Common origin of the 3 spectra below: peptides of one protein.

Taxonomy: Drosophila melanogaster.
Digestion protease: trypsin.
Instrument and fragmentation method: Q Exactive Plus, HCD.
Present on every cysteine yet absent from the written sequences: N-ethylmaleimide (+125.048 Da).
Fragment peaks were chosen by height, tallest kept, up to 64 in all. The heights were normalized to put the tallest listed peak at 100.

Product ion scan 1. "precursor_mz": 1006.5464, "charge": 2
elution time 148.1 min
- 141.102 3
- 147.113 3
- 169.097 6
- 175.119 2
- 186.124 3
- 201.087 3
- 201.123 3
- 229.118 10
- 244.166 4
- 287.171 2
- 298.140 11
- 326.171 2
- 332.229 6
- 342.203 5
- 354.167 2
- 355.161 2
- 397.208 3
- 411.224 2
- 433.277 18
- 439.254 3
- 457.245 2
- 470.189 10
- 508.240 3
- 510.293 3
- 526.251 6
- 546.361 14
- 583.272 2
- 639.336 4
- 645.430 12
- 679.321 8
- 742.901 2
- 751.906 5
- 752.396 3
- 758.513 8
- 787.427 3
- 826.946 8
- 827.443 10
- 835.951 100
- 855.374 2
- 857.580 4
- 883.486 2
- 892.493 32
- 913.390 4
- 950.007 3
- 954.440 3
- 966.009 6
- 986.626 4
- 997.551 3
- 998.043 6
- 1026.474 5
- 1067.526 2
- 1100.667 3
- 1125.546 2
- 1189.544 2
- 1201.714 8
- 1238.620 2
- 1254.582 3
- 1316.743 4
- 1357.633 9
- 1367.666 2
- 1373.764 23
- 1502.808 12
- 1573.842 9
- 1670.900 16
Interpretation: IDLPAEGDTNEVIVITGKK
Confidence: 0.99
Could also be: nothing close
Identified fragments:
141.10	internal PA-CO
147.11	y1
169.10	internal PA
186.12	internal GK
201.09	internal AE
201.12	a2
229.12	b2
287.17	internal TGK
298.14	internal PAE
326.17	internal DLP
332.23	y3
342.20	b3
355.16	internal PAEG
397.21	internal DLPA
411.22	internal LPAE
433.28	y4
439.25	b4
470.19	internal PAEGD
510.29	b5
546.36	y5
639.34	b6
645.43	y6
742.90	y14-H2O++
751.91	y14++
758.51	y7
787.43	y15++
826.95	y16-H2O++
827.44	y16-NH3++
835.95	y16++
857.58	y8
883.49	y17-H2O++
892.49	y17++
950.01	y18++
986.63	y9
997.55	precursor-H2O++
998.04	precursor-NH3++
1026.47	b10
1100.67	y10
1201.71	y11
1254.58	b12
1316.74	y12
1367.67	b13
1373.76	y13
1502.81	y14
1573.84	y15
1670.90	y16

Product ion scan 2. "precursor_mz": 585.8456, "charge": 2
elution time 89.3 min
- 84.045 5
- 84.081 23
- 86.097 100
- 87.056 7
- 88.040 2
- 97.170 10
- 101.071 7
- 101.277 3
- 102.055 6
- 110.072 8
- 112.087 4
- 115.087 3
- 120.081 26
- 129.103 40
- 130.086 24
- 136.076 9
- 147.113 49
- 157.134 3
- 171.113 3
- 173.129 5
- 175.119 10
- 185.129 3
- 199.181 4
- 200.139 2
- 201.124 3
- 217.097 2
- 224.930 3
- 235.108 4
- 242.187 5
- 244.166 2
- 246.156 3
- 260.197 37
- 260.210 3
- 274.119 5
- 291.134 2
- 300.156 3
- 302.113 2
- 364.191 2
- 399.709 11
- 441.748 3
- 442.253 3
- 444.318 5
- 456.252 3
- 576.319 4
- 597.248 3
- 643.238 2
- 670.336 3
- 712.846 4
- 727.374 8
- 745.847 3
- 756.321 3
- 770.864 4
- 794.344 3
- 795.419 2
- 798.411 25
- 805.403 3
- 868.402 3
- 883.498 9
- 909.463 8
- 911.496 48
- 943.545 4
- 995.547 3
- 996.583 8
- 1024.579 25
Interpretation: AREQLEAIIK
Confidence: 0.95
Could also be: nothing close
Identified fragments:
84.05	E-H2O immonium
84.08	K-NH3 immonium
86.10	L/I immonium
101.07	Q immonium
102.06	E immonium
112.09	R-NH3 immonium
129.10	y1-H2O
130.09	y1-NH3
147.11	y1
157.13	internal AI-CO
185.13	internal AI
242.19	y2-H2O
260.20	y2
364.19	b6++
399.71	b7++
444.32	y4
456.25	b8++
727.37	b6
798.41	b7
883.50	a8
911.50	b8
943.55	y8
996.58	a9
1024.58	b9

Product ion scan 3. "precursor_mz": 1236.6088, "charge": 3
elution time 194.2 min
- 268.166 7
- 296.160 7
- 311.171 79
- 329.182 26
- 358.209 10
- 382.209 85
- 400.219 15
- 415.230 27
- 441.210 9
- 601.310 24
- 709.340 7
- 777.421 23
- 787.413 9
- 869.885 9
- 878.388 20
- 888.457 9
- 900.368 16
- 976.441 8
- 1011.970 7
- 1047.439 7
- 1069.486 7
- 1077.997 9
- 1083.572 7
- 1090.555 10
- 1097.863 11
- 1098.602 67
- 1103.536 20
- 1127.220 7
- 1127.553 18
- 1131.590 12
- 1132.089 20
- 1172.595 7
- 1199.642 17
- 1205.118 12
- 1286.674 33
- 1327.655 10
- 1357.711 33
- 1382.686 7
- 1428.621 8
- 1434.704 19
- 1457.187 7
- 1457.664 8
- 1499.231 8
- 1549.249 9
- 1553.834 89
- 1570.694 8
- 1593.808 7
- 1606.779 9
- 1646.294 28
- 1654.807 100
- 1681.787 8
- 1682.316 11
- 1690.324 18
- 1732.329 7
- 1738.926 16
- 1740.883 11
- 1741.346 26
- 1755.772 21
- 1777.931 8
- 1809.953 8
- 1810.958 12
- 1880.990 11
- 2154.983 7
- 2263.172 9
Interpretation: NLTAPNTQSQEDFPHFAAGGAPVASTPITSVWGPKN
Confidence: 0.99
Could also be: nothing close
Identified fragments:
268.17	internal APV
311.17	b3-H2O
329.18	b3
358.21	y3
382.21	b4-H2O
400.22	b4
415.23	y4
441.21	internal PNTQ
601.31	y5
777.42	y15++
787.41	y7
888.46	y8
1069.49	b21-NH3++
1078.00	b21++
1098.60	y10
1127.22	y33+++
1127.55	y33+++ isotope
1131.59	y23++
1132.09	y23++ isotope
1199.64	y11
1205.12	y24++
1286.67	y12
1357.71	y13
1382.69	y27-NH3++
1434.70	y28++
1549.25	y30++
1553.83	y15
1646.29	y32-NH3++
1654.81	y32++
1690.32	y33++
1732.33	y34-NH3++
1738.93	y18
1809.95	y19
1810.96	y19 isotope
1880.99	y20
2154.98	b21

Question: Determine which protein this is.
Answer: Drosophila dodeca-satellite protein 1 (Dp1, Q9U982).

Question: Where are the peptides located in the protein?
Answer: IDLPAEGDTNEVIVITGKK (630-648), AREQLEAIIK (801-810), NLTAPNTQSQEDFPHFAAGGAPVASTPITSVWGPKN (1266-1301).

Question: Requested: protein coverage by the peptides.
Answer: The sequence coverage is 65 of 1301 residues, equal to 5%.